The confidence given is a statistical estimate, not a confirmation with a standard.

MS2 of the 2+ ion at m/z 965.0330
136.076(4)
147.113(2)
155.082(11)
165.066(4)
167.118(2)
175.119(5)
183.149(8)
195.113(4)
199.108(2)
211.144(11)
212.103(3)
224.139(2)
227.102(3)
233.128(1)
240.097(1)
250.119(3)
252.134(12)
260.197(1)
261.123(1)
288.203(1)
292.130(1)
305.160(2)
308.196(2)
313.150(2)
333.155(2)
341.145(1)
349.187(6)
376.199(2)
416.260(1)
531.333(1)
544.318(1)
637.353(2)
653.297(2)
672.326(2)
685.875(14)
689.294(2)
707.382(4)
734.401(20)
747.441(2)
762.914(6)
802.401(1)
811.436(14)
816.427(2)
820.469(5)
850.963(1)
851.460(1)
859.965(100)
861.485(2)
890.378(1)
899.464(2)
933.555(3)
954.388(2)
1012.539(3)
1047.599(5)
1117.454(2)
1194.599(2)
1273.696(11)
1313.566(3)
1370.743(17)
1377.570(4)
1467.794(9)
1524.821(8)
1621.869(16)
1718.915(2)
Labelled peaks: 136.076 is Imm-Y, 155.082 is internal PG, 167.118 is internal PP-CO, 175.119 is y1, 183.149 is a2, 195.113 is internal PP, 199.108 is internal PE-CO, 211.144 is b2, 227.102 is internal PE, 252.134 is internal PPG, 288.203 is y2, 292.130 is internal YQ, 308.196 is b3, 341.145 is internal PEN, 349.187 is internal PPGP, 416.260 is y3, 544.318 is y4, 637.353 is y10^2+, 685.875 is y11^2+, 707.382 is y5, 734.401 is y12^2+, 762.914 is y13^2+, 811.436 is y14^2+, 820.469 is y6, 850.963 is y15-H2O^2+, 851.460 is y15-NH3^2+, 859.965 is y15^2+, 933.555 is y7, 1047.599 is y8, 1273.696 is y10, 1370.743 is y11, 1467.794 is y12, 1524.821 is y13, 1621.869 is y14, 1718.915 is y15
Peptide call: PLPPGPPPENIIYQQLR (high, 99%)
PTMs: none | Calculated mass: 1928.0520 Da | Share of listed intensity explained: 84% | Measured neutral mass: 1928.051 Da

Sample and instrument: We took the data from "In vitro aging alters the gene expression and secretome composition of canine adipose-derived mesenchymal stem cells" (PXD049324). Derived from Canis lupus familiaris. Protease for the digest: trypsin. MS used: Q Exactive Plus.